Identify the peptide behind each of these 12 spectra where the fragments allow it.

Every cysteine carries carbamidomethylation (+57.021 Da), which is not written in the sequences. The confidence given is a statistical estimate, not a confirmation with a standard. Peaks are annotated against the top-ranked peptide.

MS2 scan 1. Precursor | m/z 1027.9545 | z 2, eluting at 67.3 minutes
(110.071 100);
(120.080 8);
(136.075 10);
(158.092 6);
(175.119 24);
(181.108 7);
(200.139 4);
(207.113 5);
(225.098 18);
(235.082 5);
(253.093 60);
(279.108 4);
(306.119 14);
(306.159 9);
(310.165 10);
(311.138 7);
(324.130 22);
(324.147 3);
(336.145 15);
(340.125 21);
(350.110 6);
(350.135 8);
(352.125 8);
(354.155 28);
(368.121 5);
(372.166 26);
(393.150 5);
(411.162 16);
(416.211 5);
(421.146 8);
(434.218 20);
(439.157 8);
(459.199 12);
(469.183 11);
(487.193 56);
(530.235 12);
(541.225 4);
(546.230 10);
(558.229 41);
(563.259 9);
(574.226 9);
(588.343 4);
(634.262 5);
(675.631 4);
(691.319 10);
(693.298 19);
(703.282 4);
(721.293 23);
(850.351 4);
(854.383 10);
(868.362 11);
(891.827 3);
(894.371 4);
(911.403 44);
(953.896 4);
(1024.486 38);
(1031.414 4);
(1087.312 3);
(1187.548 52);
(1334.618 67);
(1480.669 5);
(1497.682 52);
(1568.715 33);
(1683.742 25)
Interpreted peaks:
- 175.119: y1+
- 306.159: y2+
- 434.218: y3+
- 563.259: y4+
- 691.319: y5+
- 854.383: y6+
- 911.403: y7+
- 1024.486: y8+
- 1187.548: y9+
- 1334.618: y10+
- 1497.682: y11+
- 1568.715: y12+
- 1683.742: y13+
- 372.166: b3+
- 487.193: b4+
- 558.229: b5+
- 721.293: b6+
- 868.362: b7+
- 158.092: y1-NH3+
- 546.230: y4-NH3+
- 894.371: y7-NH3+
- 354.155: b3-H2O+
- 469.183: b4-H2O+
- 703.282: b6-H2O+
- 850.351: b7-H2O+
- 207.113: a2+
- 459.199: a4+
- 530.235: a5+
- 693.298: a6+
- 225.098: SH internal
- 253.093: HD internal
- 311.138: YF internal
- 324.130: HDA internal
- 340.125: SHD internal
- 350.135: DAY internal
- 411.162: SHDA internal
- 110.071: imm(H)
- 120.080: imm(F)
- 136.075: imm(Y)
Top hit: FSHDAYFYLGYQEQMR 99%
Precursor error: -2.3 ppm
Species: Homo sapiens
Order not shown by the fragments: F1-H3

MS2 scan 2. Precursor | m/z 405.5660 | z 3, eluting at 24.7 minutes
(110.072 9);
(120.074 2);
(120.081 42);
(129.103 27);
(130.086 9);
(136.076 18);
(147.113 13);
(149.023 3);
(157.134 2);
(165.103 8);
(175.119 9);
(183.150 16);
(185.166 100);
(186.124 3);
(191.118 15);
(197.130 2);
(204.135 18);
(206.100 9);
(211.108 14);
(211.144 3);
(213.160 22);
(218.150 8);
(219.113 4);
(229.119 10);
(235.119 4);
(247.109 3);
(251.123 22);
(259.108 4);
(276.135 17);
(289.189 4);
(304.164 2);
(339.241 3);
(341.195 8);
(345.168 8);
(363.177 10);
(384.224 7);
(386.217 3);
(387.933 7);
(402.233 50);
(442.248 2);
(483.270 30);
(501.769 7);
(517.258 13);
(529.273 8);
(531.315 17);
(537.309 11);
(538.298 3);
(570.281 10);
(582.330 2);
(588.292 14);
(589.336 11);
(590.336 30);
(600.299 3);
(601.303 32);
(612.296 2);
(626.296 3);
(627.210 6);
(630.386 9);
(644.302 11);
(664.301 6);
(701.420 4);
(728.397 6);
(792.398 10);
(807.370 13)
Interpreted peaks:
- 147.113: y1+
- 204.135: y2+
- 402.233: y4+
- 517.258: y5+
- 664.301: y6+
- 792.398: y7+
- 501.769: y9++
- 213.160: b2+
- 129.103: y1-H2O+
- 130.086: y1-NH3+
- 186.124: y2-H2O+
- 384.224: y4-H2O+
- 600.299: y6-CH4SO+
- 728.397: y7-CH4SO+
- 185.166: a2+
- 339.241: PLK internal
- 601.303: PLKM[Oxidation]D internal
Top hit: VIPLKM[Oxidation]DPTGK 99%
Precursor error: +1.7 ppm
Species: Homo sapiens
Order not shown by the fragments: V1-I2, P3-L4, P8-T9

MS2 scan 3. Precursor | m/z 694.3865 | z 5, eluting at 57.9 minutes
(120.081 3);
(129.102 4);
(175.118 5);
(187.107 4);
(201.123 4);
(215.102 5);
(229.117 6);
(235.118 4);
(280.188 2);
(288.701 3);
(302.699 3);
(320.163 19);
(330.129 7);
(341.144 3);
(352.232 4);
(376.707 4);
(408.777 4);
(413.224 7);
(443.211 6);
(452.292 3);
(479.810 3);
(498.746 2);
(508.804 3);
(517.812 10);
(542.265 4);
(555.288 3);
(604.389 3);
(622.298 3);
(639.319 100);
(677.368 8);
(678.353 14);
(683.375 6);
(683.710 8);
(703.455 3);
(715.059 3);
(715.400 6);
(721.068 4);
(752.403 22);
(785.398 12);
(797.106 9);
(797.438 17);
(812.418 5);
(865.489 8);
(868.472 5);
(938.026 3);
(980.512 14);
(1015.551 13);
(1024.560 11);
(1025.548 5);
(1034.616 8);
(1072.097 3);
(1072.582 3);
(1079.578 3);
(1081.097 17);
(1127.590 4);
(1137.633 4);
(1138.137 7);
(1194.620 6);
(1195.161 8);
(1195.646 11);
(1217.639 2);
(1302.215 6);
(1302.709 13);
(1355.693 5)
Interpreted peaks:
- 175.118: y1+
- 413.224: y3+
- 542.265: y4+
- 639.319: y5+
- 320.163: y5++
- 752.403: y6+
- 376.707: y6++
- 865.489: y7+
- 980.512: y8+
- 1079.578: y9+
- 1194.620: y10+
- 1217.639: y21++
- 129.102: b2++
- 604.389: b5+
- 302.699: b5++
- 703.455: b6+
- 352.232: b6++
- 408.777: b7++
- 452.292: b8++
- 1034.616: b9+
- 517.812: b9++
- 1024.560: b18++
- 683.375: b18+++
- 1081.097: b19++
- 721.068: b19+++
- 1137.633: b20++
- 1195.161: b21++
- 797.106: b21+++
- 1302.215: b23++
- 868.472: b23+++
- 622.298: y5-NH3+
- 508.804: b9-H2O++
- 1015.551: b18-H2O++
- 1072.097: b19-H2O++
- 1072.582: b19-NH3++
- 187.107: VS internal
- 201.123: IS internal
- 215.102: DV internal
- 229.117: ID internal
- 235.118: PH internal
- 330.129: DVD internal
- 341.144: PQD internal
- 443.211: IDVD internal
- 120.081: imm(F)
- 683.710: b18+++ iso1
- 797.438: b21+++ iso1
- 1138.137: b20++ iso1
- 1302.709: b23++ iso1
Top hit: KKPHIVISMPQDFRPVSSIIDVDILPETHR 90%
Precursor error: +5.8 ppm
Species: Homo sapiens
Order not shown by the fragments: P3-I5, P10-S18, T28-H29

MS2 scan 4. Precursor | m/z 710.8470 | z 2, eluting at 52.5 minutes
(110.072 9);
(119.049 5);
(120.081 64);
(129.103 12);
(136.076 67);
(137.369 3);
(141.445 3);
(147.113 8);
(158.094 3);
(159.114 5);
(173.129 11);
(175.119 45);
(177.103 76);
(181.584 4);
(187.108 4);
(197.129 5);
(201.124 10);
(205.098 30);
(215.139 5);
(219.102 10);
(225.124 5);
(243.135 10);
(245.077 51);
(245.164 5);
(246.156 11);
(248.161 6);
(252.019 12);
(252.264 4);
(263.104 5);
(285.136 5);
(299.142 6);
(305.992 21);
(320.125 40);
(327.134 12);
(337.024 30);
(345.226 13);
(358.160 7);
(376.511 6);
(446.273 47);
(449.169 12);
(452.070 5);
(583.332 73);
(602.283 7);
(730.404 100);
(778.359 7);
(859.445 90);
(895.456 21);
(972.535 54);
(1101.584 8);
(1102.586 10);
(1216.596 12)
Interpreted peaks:
- 175.119: y1+
- 246.156: y2+
- 345.226: y3+
- 446.273: y4+
- 583.332: y5+
- 730.404: y6+
- 859.445: y7+
- 972.535: y8+
- 1216.596: y10+
- 205.098: b2+
- 320.125: b3+
- 449.169: b4+
- 158.094: y1-NH3+
- 177.103: a2+
- 173.129: TV-CO internal
- 201.124: TV internal
- 215.139: EL-CO internal
- 225.124: EL-H2O internal
- 243.135: EL internal
- 245.077: DE internal
- 263.104: FD internal
- 285.136: FH internal
- 358.160: DEL internal
- 110.072: imm(H)
- 120.081: imm(F)
Top hit: GFDELEFHTVAR 99%
Precursor error: +0.8 ppm
Species: Homo sapiens
Order not shown by the fragments: G1-F2

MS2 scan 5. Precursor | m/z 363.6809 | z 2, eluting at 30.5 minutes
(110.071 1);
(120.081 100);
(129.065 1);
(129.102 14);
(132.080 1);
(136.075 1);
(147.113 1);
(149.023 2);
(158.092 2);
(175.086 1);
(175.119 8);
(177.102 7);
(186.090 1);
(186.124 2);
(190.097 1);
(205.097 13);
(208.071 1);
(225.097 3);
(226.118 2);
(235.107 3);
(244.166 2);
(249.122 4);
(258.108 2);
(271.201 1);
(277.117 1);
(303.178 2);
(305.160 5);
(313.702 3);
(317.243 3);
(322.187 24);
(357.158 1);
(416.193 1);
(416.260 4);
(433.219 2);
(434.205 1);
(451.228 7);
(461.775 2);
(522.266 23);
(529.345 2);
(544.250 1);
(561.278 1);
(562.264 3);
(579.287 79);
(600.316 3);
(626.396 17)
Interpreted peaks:
- 175.119: y1+
- 322.187: y2+
- 451.228: y3+
- 522.266: y4+
- 579.287: y5+
- 205.097: b2+
- 158.092: y1-NH3+
- 305.160: y2-NH3+
- 433.219: y3-H2O+
- 434.205: y3-NH3+
- 561.278: y5-H2O+
- 562.264: y5-NH3+
- 177.102: a2+
- 129.065: GA internal
- 249.122: EF-CO internal
- 258.108: GAE internal
- 277.117: EF internal
- 120.081: imm(F)
Top hit: FGAEFR 99%
Precursor error: -3.3 ppm
Order not shown by the fragments: none

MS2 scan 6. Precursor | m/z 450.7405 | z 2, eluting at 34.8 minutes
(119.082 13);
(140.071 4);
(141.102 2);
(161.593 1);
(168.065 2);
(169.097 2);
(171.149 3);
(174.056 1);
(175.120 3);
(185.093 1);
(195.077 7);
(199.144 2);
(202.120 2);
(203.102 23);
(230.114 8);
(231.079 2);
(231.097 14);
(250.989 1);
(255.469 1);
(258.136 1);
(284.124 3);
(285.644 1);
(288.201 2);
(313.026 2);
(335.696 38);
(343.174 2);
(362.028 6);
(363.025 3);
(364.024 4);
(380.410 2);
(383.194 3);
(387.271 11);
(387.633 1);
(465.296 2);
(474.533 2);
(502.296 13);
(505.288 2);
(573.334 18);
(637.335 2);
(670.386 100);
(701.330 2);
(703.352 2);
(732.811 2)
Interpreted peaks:
- 175.120: y1+
- 288.201: y2+
- 387.271: y3+
- 502.296: y4+
- 573.334: y5+
- 670.386: y6+
- 335.696: y6++
- 231.097: b2+
- 203.102: a2+
- 141.102: PA-CO internal
- 169.097: PA internal
- 284.124: PAD internal
- 383.194: PADV internal
Top hit: TQ[Deamidated]PADVLR 99%
Precursor error: -5.3 ppm
Species: Homo sapiens
Order not shown by the fragments: T1-Q2

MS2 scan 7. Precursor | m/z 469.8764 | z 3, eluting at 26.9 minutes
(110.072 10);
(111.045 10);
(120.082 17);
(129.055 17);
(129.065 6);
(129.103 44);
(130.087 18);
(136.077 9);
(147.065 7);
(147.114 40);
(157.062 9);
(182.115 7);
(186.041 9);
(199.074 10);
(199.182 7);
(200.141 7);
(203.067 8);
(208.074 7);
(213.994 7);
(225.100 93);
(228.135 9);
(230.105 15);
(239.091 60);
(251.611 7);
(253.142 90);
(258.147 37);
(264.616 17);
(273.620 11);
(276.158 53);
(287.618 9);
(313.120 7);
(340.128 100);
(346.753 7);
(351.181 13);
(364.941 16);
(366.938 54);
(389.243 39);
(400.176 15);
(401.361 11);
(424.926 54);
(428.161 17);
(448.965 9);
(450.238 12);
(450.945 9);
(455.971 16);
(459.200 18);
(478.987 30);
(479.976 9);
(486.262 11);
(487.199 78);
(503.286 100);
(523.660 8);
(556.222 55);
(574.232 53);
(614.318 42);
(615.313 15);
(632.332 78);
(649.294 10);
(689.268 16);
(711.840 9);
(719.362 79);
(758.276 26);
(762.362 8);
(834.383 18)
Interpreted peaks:
- 147.114: y1+
- 276.158: y2+
- 389.243: y3+
- 503.286: y4+
- 632.332: y5+
- 719.362: y6+
- 834.383: y7+
- 225.100: b2+
- 340.128: b3+
- 487.199: b4+
- 574.232: b5+
- 287.618: b5++
- 129.103: y1-H2O+
- 130.087: y1-NH3+
- 258.147: y2-H2O+
- 486.262: y4-NH3+
- 614.318: y5-H2O+
- 351.181: y6-H2O++
- 556.222: b5-H2O+
- 758.276: b7-H2O+
- 459.200: a4+
- 200.141: NL-CO internal
- 203.067: SN[Deamidated] internal
- 228.135: NL internal
- 110.072: imm(H)
- 120.082: imm(F)
Top hit: SHDFSN[Deamidated]SENLEK 99%
Precursor error: +8.8 ppm
Species: Homo sapiens
Order not shown by the fragments: S1-H2

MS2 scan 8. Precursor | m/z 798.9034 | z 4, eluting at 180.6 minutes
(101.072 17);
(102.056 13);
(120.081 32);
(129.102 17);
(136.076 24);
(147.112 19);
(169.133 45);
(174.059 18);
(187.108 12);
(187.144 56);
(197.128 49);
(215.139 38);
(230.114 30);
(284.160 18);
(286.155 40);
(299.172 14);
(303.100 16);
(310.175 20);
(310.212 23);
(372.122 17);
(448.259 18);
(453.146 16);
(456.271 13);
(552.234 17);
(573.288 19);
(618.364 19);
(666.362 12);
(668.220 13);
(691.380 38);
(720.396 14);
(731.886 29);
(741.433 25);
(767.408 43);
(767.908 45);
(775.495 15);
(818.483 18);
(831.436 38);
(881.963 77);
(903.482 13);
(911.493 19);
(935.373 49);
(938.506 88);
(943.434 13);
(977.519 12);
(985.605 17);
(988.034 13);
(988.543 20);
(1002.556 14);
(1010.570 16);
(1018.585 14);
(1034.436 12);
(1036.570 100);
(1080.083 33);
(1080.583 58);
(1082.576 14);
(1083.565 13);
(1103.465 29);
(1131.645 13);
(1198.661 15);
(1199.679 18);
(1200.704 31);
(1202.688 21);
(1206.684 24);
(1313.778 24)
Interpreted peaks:
- 147.112: y1+
- 310.175: y2+
- 775.495: y6+
- 1018.585: y8+
- 1131.645: y9+
- 1202.688: y10+
- 666.362: y11++
- 731.886: y12++
- 767.408: y13++
- 831.436: y14++
- 881.963: y15++
- 938.506: y16++
- 988.034: y17++
- 1036.570: y18++
- 691.380: y18+++
- 1080.083: y19++
- 720.396: y19+++
- 215.139: b2+
- 573.288: b5+
- 935.373: b8+
- 1034.436: b9+
- 129.102: y1-H2O+
- 197.128: b2-H2O+
- 1103.465: b10-H2O+
- 187.144: a2+
- 187.108: VS internal
- 230.114: TQ internal
- 284.160: VSP internal
- 310.212: PVL internal
- 101.072: imm(Q)
- 102.056: imm(E)
- 136.076: imm(Y)
- 767.908: y13++ iso1
- 988.543: y17++ iso1
- 1080.583: y19++ iso1
Top hit: TLTQESCDVSPVLTQAMEALQDRPVLYK 99%
Precursor error: +0.1 ppm
Species: Homo sapiens
Order not shown by the fragments: T1-L2, T3-E5, S6-D8, Q21-D22, R23-L26

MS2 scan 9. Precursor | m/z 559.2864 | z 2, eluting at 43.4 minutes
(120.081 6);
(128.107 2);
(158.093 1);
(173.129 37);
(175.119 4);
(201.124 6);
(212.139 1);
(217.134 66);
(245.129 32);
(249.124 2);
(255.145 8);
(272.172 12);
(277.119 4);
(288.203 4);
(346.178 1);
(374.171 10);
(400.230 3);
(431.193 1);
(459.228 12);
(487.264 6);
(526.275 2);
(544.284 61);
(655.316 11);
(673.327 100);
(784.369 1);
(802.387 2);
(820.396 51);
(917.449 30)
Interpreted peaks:
- 175.119: y1+
- 272.172: y2+
- 400.230: y3+
- 487.264: y4+
- 544.284: y5+
- 673.327: y6+
- 820.396: y7+
- 917.449: y8+
- 459.228: y8++
- 201.124: b2+
- 158.093: y1-NH3+
- 255.145: y2-NH3+
- 526.275: y5-H2O+
- 655.316: y6-H2O+
- 802.387: y7-H2O+
- 173.129: a2+
- 217.134: PF-CO internal
- 245.129: PF internal
- 249.124: FE-CO internal
- 277.119: FE internal
- 374.171: PFE internal
- 431.193: PFEG internal
- 120.081: imm(F)
Top hit: SLPFEGSQPR 99%
Precursor error: +1.7 ppm
Species: Homo sapiens
Order not shown by the fragments: S1-L2

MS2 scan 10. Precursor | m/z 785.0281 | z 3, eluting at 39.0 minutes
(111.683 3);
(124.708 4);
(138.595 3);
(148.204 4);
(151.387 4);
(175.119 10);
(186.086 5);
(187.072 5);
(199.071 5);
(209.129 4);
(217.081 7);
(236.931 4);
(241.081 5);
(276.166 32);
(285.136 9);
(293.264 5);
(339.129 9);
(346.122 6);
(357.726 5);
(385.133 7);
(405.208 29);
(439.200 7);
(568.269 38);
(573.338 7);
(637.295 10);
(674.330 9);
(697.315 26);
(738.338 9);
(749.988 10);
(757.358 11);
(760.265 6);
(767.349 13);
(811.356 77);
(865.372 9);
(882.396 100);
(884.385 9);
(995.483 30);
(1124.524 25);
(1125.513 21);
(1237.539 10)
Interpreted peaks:
- 175.119: y1+
- 276.166: y2+
- 405.208: y3+
- 568.269: y4+
- 697.315: y5+
- 811.356: y6+
- 882.396: y7+
- 995.483: y8+
- 1124.524: y9+
- 865.372: y7-NH3+
- 186.086: AN internal
- 187.072: N[Deamidated]A internal
- 199.071: ES-H2O internal
- 217.081: ES internal
- 346.122: ESE internal
Top hit: VKNDIN[Deamidated]AAGESEELANEYETR 45%; VKN[Deamidated]DINAAGESEELANEYETR 40%
The site of the modification is ambiguous.
Species: Homo sapiens

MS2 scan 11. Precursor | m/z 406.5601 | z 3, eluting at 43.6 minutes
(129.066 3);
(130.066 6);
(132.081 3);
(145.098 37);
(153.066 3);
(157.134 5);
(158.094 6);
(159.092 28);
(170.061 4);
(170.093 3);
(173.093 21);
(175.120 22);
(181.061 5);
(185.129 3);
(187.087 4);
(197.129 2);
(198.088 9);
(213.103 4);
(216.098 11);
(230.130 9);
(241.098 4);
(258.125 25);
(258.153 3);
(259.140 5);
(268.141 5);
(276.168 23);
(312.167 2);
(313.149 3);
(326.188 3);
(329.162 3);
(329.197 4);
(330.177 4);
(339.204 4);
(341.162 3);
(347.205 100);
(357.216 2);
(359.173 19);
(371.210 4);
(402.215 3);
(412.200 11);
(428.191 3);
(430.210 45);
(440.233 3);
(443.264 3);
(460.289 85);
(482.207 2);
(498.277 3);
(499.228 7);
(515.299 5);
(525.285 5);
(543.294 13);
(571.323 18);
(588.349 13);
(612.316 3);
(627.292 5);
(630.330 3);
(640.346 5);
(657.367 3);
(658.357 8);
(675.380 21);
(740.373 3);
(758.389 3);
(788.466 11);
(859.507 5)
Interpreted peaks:
- 175.120: y1+
- 276.168: y2+
- 347.205: y3+
- 460.289: y4+
- 588.349: y5+
- 675.380: y6+
- 788.466: y7+
- 859.507: y8+
- 173.093: b2+
- 359.173: b3+
- 430.210: b4+
- 543.294: b5+
- 630.330: b6+
- 758.389: b7+
- 158.094: y1-NH3+
- 259.140: y2-NH3+
- 329.197: y3-H2O+
- 330.177: y3-NH3+
- 443.264: y4-NH3+
- 571.323: y5-NH3+
- 657.367: y6-H2O+
- 658.357: y6-NH3+
- 341.162: b3-H2O+
- 412.200: b4-H2O+
- 525.285: b5-H2O+
- 612.316: b6-H2O+
- 740.373: b7-H2O+
- 145.098: a2+
- 402.215: a4+
- 515.299: a5+
- 157.134: AI-CO internal
- 185.129: AI internal
- 198.088: SQ-H2O internal
- 216.098: SQ internal
- 230.130: AW-CO internal
- 258.125: AW internal
- 329.162: AWA internal
- 371.210: WAI internal
- 159.092: imm(W)
Top hit: TAWAISQLATR 99%
Precursor error: +1.7 ppm
Species: Homo sapiens
Order not shown by the fragments: T1-A2

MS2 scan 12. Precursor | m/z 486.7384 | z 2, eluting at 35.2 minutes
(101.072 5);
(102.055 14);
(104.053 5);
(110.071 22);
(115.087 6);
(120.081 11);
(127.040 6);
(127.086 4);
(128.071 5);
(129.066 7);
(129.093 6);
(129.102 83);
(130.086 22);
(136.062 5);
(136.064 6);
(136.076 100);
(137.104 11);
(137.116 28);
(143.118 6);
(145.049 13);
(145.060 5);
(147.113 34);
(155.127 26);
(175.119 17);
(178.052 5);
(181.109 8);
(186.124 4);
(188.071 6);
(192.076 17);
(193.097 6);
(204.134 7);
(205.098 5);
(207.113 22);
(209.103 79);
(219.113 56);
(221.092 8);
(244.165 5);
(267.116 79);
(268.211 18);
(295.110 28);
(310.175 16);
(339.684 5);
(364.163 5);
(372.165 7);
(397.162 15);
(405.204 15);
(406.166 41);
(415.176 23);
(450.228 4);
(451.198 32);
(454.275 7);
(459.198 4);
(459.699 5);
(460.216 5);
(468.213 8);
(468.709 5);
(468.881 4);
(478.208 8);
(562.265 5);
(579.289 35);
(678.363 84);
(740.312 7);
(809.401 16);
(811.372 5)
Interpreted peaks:
- 147.113: y1+
- 204.134: y2+
- 364.163: y3+
- 451.198: y4+
- 579.289: y5+
- 678.363: y6+
- 339.684: y6++
- 809.401: y7+
- 405.204: y7++
- 295.110: b2+
- 129.102: y1-H2O+
- 130.086: y1-NH3+
- 186.124: y2-H2O+
- 562.265: y5-NH3+
- 267.116: a2+
- 104.053: imm(M)
- 136.076: imm(Y)
Top hit: YMVKSCGK 99%
Precursor error: +5.5 ppm
Species: Homo sapiens
Order not shown by the fragments: none

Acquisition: Sample: Homo sapiens. The protease used was trypsin. Precursors were fragmented using HCD.